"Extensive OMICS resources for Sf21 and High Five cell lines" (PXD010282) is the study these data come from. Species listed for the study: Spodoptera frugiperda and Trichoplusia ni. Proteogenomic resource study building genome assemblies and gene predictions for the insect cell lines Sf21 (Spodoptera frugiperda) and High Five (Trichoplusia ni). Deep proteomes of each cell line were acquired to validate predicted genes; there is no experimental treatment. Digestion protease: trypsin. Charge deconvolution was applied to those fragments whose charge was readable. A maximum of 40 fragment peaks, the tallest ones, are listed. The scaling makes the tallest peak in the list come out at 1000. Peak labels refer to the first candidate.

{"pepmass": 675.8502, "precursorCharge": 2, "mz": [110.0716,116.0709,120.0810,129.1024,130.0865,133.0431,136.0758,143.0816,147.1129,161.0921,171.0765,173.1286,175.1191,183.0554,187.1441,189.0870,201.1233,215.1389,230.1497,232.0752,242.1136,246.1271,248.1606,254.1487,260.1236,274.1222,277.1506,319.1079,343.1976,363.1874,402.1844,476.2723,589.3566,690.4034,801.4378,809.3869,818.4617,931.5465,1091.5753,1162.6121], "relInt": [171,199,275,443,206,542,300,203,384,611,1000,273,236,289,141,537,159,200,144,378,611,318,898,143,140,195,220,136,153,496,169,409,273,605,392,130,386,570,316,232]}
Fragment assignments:
147.1129  y1
248.1606  y2
363.1874  y3
476.2723  y4
589.3566  y5
690.4034  y6
818.4617  y7
931.5465  y8
1091.5753  y9
1162.6121  y10
189.0870  b2
260.1236  b3
129.1024  y1-H2O
130.0865  y1-NH3
230.1497  y2-H2O
801.4378  y7-NH3
171.0765  b2-H2O
242.1136  b3-H2O
161.0921  a2
187.1441  int. TL-CO
215.1389  int. TL
232.0752  int. AC[Carbamidomethyl]
246.1271  int. C[Carbamidomethyl]L-CO
274.1222  int. C[Carbamidomethyl]L
319.1079  int. SAC[Carbamidomethyl]
343.1976  int. LQT
133.0431  immonium C(cam)
Rank 1: TSAC[Carbamidomethyl]LQTLLDTK, probability 0.99
Modified residues: carbamidomethylation on C4
Chemical formula: C56H99N15O21S
Calculated mass: 1349.6861 Da
Backbone bonds with an ion: 10 of 11
Observed mass: 1349.686 Da
Order not fixed by the main ion series: T1-S2